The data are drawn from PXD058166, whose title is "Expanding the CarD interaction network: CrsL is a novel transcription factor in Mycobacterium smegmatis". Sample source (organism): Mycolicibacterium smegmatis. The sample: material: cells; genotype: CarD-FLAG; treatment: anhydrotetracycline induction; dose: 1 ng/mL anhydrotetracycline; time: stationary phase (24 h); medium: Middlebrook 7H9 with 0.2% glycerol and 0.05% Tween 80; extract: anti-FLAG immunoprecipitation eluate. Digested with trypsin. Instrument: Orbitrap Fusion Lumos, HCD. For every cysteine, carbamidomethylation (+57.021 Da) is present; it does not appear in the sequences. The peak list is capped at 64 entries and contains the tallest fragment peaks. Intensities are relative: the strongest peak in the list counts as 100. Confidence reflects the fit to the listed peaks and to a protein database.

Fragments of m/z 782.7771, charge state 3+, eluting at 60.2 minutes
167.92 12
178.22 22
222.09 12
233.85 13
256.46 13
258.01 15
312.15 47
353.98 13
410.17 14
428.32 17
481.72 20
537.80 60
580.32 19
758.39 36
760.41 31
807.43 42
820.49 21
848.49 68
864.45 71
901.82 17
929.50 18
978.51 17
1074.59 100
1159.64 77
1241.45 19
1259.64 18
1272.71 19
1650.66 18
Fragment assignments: 312.15 internal PVD, 537.80 y10++, 580.32 b11++, 807.43 y7, 820.49 a8, 848.49 b8, 864.45 y8, 1074.59 y10, 1159.64 b11
Candidate: PLRPGEVVPVDIPLGPSSTLFR
How sure: tentative, 60%
Alternative assignments: none of these (tentative, 40%)